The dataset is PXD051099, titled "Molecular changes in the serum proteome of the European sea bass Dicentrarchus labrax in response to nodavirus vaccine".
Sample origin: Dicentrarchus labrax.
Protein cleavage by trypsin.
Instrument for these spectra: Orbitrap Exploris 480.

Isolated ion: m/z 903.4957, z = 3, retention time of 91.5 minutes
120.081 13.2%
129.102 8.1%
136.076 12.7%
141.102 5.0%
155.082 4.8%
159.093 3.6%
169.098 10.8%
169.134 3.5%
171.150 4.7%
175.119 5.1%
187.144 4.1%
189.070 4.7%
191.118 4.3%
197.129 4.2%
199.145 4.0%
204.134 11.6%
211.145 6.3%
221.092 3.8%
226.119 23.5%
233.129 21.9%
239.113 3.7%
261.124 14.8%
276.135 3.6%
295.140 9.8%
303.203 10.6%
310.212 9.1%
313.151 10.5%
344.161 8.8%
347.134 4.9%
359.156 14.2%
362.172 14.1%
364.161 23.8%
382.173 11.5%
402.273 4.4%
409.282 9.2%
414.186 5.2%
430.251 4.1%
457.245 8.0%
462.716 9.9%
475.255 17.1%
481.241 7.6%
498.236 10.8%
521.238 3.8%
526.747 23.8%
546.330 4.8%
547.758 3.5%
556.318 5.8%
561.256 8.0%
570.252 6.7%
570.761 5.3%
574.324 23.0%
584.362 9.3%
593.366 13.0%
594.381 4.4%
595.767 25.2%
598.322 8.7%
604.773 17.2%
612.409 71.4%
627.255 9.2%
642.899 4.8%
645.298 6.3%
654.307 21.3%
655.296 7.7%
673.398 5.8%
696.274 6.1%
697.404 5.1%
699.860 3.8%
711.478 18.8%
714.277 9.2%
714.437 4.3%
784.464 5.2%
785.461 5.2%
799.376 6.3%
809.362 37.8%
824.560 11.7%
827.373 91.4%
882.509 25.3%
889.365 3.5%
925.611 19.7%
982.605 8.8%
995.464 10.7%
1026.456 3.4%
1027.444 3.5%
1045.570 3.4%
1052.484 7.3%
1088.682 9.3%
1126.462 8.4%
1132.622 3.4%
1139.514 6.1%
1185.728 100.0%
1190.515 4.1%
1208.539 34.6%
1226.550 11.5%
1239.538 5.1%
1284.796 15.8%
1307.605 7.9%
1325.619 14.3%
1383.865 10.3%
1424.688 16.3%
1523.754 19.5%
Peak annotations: 204.134 y2, 303.203 y3, 402.273 y4, 612.409 y6, 711.478 y7, 824.560 y8, 925.611 y9, 1088.682 y10, 1185.728 y11, 593.366 y11^2+, 1284.796 y12, 642.899 y12^2+, 1383.865 y13, 239.113 b2, 627.255 b5, 827.373 b7, 414.186 b7^2+, 462.716 b8^2+, 995.464 b9, 498.236 b9^2+, 1052.484 b10, 526.747 b10^2+, 1139.514 b11, 1226.550 b12, 1325.619 b13, 1424.688 b14, 1523.754 b15, 129.102 y1-18, 584.362 y11-18^2+, 696.274 b6-18, 809.362 b7-18, 561.256 b11-18^2+, 1208.539 b12-18, 604.773 b12-18^2+, 1307.605 b13-18, 654.307 b13-18^2+, 799.376 a7, 141.102 int. PA-28, 169.098 int. PA, 169.134 int. VP-28, 171.150 int. VV-28, 197.129 int. VP, 199.145 int. VV, 211.145 int. LP, 226.119 int. PAG, 233.129 int. PY-28, 261.124 int. PY, 310.212 int. IVP, 313.151 int. PAGS, 344.161 int. PYT-18, 359.156 int. TQE, 362.172 int. PYT, 409.282 int. VPLV, 475.255 int. PYTI, 574.324 int. PYTIV, 136.076 immonium Y
What it could be:
1. HTQEMSLPAGSSVVVPYTIVPLVVGK | 99%
Mods: none; Chemical formula: C123H202N30O36S; Calculated monoisotopic mass: 2707.4619 Da; Explained intensity: 75%; Backbone bonds with an ion: 19 of 25; Protein: Complement component c3b, tandem duplicate 1 (LOC127354096, A0A8C4GSL5); Location: 999-1024; Neutral mass: 2707.465 Da
Probably co-isolated: AFGYEIDMMEVGMEGK, charge 2, m/z 903.89; its peaks: 276.135 b3, 521.238 y5, 1126.462 y10, 1239.538 y11